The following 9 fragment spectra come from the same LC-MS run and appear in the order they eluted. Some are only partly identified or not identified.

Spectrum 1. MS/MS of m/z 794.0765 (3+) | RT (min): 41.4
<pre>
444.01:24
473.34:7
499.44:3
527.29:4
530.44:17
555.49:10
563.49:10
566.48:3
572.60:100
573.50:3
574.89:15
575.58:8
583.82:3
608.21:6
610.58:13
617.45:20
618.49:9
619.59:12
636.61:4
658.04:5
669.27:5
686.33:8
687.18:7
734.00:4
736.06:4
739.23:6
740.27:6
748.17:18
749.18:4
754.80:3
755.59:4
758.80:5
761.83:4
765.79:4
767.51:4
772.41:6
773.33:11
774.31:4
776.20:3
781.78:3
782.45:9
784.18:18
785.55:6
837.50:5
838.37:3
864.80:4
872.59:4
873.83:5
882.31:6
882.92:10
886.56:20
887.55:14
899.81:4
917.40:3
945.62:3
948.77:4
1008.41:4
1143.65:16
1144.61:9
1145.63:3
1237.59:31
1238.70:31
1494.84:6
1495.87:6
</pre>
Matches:
1. [TMT6plex]-DGPP[Oxidation]GPAGNTGAP[Oxidation]GSP[Oxidation]GVSGPK[TMT6plex], 70%
Precursor neutral mass: 2379.208 Da
Ion assignments: {"y10++": 572.60, "b12": 1237.59, "y7++": 444.01, "y4": 617.45, "y7": 886.56, "b15++": 748.17, "y3": 530.44, "y10": 1143.65, "b11-H2O++": 574.89, "y7 13C": 887.55, "b12-H2O++": 610.58, "b12++": 619.59, "y6": 773.33, "b10++": 555.49, "b18++": 882.92, "y4 13C": 618.49, "y10 13C": 1144.61, "y2": 473.34, "b15 13C": 1495.87, "y15++": 772.41, "b15": 1494.84, "b7": 837.50, "y12++": 636.61, "y6 13C": 774.31, "b9": 1008.41, "y6-H2O": 755.59, "b20-H2O++": 945.62, "b11++": 583.82, "b3": 499.44, "b7 13C": 838.37}

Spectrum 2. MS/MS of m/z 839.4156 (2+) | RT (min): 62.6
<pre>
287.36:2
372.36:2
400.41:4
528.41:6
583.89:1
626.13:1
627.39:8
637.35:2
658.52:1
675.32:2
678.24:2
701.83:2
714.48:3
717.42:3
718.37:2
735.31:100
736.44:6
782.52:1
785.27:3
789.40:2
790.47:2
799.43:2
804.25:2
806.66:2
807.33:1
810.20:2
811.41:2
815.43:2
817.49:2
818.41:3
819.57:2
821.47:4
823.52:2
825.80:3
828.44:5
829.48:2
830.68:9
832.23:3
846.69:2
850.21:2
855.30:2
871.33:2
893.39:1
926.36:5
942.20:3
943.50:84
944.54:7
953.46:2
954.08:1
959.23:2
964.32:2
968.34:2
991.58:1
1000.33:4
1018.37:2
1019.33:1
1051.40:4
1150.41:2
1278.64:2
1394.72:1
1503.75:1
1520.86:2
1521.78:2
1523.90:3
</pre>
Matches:
1. [TMT6plex]-GIQVSNN[Deamidated]GPC[Methylthio]LGSR, 99%
Modifications: a TMT 6/10/11-plex tag on the N-terminus, deamidation on N7 and methylthio (MMTS) blocking on C10; Calculated mass: 1676.8177 Da; Precursor neutral mass: 1676.817 Da
Ion assignments: {"y7": 735.31, "b7": 943.50, "prec-H2O++": 830.68, "b4": 627.39, "b7 13C": 944.54, "y7 13C": 736.44, "b3": 528.41, "b6": 828.44, "b7-NH3": 926.36, "y10": 1051.40, "b2": 400.41, "b5": 714.48, "y8-H2O": 832.23, "y7-H2O": 717.42, "y11": 1150.41, "b6 13C": 829.48, "y8": 850.21, "y6": 678.24, "a2": 372.36}

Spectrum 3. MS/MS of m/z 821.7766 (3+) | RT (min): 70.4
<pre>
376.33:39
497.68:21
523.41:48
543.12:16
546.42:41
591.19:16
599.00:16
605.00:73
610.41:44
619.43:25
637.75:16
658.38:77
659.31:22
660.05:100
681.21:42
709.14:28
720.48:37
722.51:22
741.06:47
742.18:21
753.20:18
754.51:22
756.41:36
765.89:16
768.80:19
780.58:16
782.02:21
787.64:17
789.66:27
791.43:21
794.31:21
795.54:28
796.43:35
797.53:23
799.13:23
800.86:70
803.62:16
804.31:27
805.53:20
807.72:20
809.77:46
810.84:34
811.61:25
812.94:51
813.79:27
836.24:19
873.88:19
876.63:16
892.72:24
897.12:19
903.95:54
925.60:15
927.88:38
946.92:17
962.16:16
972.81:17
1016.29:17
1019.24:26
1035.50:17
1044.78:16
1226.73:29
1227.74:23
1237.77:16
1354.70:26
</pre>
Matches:
1. [TMT6plex]-ISIDPPSSTVQQGQDASFK[TMT6plex], 99%
Modifications: a TMT 6/10/11-plex tag on the N-terminus and a TMT 6/10/11-plex tag on K19; Calculated mass: 2462.3059 Da; Precursor neutral mass: 2462.308 Da
Ion assignments: {"b4": 658.38, "b10-H2O++": 605.00, "y15++": 903.95, "y2": 523.41, "y3": 610.41, "y1": 376.33, "b16++": 927.88, "y5": 796.43, "b10": 1226.73, "b11": 1354.70, "y9++": 619.43, "y5 13C": 797.53, "b10 13C": 1227.74, "b4 13C": 659.31, "b18-H2O++": 1035.50, "b18++": 1044.78, "y9": 1237.77, "b17-H2O++": 962.16}

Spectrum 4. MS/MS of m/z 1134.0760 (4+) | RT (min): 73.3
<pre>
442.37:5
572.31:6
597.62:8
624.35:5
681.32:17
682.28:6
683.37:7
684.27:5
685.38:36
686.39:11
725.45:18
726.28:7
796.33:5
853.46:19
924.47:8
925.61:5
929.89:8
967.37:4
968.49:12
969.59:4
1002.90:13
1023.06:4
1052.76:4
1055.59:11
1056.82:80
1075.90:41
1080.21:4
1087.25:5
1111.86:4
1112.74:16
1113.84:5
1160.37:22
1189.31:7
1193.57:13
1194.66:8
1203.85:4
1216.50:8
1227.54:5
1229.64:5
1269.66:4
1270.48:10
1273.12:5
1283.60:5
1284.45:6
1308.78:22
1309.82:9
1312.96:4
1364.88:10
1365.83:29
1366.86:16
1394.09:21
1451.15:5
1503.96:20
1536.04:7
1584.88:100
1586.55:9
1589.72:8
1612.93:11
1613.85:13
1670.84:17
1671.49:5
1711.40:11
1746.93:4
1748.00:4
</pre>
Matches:
1. DLAVVEQITLLISTLHGTYQNLNM[Oxidation]TVAQDWC[Methylthio]LALQRLMR, 25%
Precursor neutral mass: 4532.275 Da
Ion assignments: {"y27+++": 1075.90, "y5-H2O": 685.38, "y22++": 1365.83, "b12": 1308.78, "y23++": 1394.09, "y18++": 1112.74, "y5-H2O 13C": 686.39, "b12 13C": 1309.82, "y23+++": 929.89, "b16 13C": 1748.00, "b16": 1746.93}

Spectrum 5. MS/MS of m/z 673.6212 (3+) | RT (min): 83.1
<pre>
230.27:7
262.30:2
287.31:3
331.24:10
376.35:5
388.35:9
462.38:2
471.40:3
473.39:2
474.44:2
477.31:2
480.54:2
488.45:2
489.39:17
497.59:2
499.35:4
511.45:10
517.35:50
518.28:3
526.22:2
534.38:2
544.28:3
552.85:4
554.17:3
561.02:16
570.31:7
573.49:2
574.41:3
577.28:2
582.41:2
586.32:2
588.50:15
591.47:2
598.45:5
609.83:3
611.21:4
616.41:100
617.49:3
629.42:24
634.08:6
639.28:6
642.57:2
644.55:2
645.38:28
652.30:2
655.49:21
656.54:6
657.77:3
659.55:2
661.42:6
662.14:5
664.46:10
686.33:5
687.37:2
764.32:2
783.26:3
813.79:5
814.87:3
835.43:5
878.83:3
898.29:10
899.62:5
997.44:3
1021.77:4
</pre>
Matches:
1. [TMT6plex]-GQGTIC[Methylthio]WVDC[Methylthio]GDAESR via the M+1 peak, 99%
Modifications: a TMT 6/10/11-plex tag on the N-terminus, methylthio (MMTS) blocking on C6 and methylthio (MMTS) blocking on C10; Calculated mass: 2016.8365 Da; Precursor neutral mass: 2017.842 Da (M+1 peak)
Ion assignments: {"y6-H2O": 616.41, "b8++": 561.02, "b7++": 511.45, "y8": 898.29, "b6": 835.43, "b5": 686.33, "y9++": 499.35, "y9": 997.44, "y6-H2O 13C": 617.49, "y7": 783.26, "b5 13C": 687.37, "y5": 577.28}

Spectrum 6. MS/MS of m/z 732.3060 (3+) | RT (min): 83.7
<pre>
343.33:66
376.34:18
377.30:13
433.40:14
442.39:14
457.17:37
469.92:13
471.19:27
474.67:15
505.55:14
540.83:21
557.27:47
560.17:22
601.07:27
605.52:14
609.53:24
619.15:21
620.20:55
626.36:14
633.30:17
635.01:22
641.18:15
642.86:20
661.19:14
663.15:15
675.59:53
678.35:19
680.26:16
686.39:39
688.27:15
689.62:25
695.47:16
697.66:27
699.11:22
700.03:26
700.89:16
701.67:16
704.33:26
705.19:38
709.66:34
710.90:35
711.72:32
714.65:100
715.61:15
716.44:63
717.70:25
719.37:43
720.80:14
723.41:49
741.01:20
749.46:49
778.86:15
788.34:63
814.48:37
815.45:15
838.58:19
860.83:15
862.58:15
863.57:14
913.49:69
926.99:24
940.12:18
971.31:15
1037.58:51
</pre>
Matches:
1. [TMT6plex]-NNVEQVC[Methylthio]C[Methylthio]SFEC[Methylthio]QPAR via the M+1 peak, 90%
Modifications: a TMT 6/10/11-plex tag on the N-terminus, methylthio (MMTS) blocking on C7, methylthio (MMTS) blocking on C8 and methylthio (MMTS) blocking on C12; Calculated mass: 2192.8807 Da; Precursor neutral mass: 2193.896 Da (M+1 peak)
Ion assignments: {"b6": 913.49, "y3": 343.33, "y5": 620.20, "b10++": 723.41, "y6": 749.46, "b3": 557.27, "b4": 686.39, "b5": 814.48, "y4": 471.19, "b12++": 862.58, "b5 13C": 815.45}

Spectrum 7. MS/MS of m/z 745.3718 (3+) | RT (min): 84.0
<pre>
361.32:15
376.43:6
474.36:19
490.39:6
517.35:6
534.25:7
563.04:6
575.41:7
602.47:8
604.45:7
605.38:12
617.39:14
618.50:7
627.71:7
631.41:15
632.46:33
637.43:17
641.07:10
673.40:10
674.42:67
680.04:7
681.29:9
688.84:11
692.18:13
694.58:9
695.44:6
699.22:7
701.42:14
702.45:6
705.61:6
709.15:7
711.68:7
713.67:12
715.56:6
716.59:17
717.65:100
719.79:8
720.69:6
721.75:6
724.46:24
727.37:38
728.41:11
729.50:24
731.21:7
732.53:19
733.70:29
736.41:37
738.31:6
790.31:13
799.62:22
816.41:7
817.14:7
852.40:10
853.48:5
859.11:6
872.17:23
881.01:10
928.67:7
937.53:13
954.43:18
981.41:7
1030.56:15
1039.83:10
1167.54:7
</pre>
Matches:
1. [TMT6plex]-VLYSN[Deamidated]M[Oxidation]LGEENTYLWR, 95%
Modifications: a TMT 6/10/11-plex tag on the N-terminus, deamidation on N5 and oxidation on M6; Calculated mass: 2233.0928 Da; Precursor neutral mass: 2233.094 Da
Ion assignments: {"b4-H2O": 674.42, "b13-H2O++": 872.17, "b12++": 799.62, "y3": 474.36, "b6": 954.43, "y4": 637.43, "y2": 361.32, "b15++": 1030.56, "b14++ or b6-NH3": 937.53, "b3": 605.38, "y10++": 641.07, "y6": 852.40, "b13++": 881.01, "b14-H2O++": 928.67, "y7": 981.41, "y9": 1167.54, "y5": 738.31, "b8++": 563.04, "y6 13C": 853.48}

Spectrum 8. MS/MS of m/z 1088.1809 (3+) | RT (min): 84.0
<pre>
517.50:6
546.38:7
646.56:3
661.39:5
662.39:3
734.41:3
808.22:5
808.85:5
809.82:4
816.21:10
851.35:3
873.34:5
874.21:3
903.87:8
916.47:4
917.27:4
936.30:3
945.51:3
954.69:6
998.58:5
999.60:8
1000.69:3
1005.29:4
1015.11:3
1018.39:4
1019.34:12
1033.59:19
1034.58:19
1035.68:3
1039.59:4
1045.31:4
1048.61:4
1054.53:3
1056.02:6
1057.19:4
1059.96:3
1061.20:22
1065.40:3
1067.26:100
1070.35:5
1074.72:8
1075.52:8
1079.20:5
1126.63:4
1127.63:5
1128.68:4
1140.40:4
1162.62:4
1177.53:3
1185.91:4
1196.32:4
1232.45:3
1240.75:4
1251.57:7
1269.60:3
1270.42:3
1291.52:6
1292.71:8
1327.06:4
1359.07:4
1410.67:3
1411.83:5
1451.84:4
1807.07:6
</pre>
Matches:
1. [TMT6plex]-NMNC[Methylthio]IEM[Oxidation]GGNPLENSGFEPGAFDGLK[TMT6plex] via the M+1 peak, 50%
2. [TMT6plex]-NM[Oxidation]NC[Methylthio]IEMGGNPLENSGFEPGAFDGLK[TMT6plex] via the M+1 peak, 15%
3. [TMT6plex]-NMNC[Methylthio]IEM[Oxidation]GGNPLEN[Deamidated]SGFEPGAFDGLK[TMT6plex], 10%
4. [TMT6plex]-NMNC[Methylthio]IEMGGNP[Oxidation]LENSGFEPGAFDGLK[TMT6plex] via the M+1 peak, 5%
Precursor neutral mass: 3261.521 Da (M+1 peak)
Ion assignments (best match): {"y8": 1033.59, "y3": 546.38, "y4": 661.39, "b7": 1127.63, "b7 13C": 1128.68, "y9": 1162.62, "y18++": 1039.59, "b5": 851.35}

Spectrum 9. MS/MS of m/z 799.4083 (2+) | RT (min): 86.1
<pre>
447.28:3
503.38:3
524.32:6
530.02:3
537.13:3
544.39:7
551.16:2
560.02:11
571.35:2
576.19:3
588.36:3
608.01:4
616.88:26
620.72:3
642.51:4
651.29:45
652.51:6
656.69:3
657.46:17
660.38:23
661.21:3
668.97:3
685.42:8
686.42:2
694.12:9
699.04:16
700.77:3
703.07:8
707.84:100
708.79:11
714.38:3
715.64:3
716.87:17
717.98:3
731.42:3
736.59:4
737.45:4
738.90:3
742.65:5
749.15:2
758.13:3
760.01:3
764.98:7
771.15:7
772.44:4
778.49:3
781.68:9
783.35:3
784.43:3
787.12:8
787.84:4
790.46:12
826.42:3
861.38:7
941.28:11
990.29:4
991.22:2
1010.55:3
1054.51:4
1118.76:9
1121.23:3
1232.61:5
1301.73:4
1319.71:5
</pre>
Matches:
1. [TMT6plex]-NSLLGM[Oxidation]EGANSIF, 90%
Modifications: a TMT 6/10/11-plex tag on the N-terminus and oxidation on M6; Calculated mass: 1596.8020 Da; Precursor neutral mass: 1596.802 Da
Ion assignments: {"b4": 657.46, "prec-H2O++": 790.46, "y9": 941.28, "b9": 1118.76, "b3": 544.39, "b6": 861.38, "b11": 1319.71, "b10": 1232.61, "y7": 737.45, "b11-H2O": 1301.73, "y10": 1054.51, "b5": 714.38}

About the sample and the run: In terms of species, the sample is from Homo sapiens. Enzymatic digestion was performed using trypsin. The mass spectrometer used was Orbitrap Fusion Lumos, with CID as the fragmentation method. Low-resolution MS/MS; allow 0.5 m/z on fragment masses.